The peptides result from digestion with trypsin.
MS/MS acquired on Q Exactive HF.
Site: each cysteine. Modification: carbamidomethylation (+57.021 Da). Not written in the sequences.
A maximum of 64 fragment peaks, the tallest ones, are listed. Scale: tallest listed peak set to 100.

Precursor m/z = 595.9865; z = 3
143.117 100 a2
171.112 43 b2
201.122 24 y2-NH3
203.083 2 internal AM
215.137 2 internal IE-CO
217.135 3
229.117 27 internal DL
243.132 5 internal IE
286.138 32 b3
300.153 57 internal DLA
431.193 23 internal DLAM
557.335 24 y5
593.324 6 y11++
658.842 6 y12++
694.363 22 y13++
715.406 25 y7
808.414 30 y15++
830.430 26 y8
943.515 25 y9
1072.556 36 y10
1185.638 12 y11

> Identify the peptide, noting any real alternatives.
AVDLAMIELDGTPNKAK
Match confidence: secure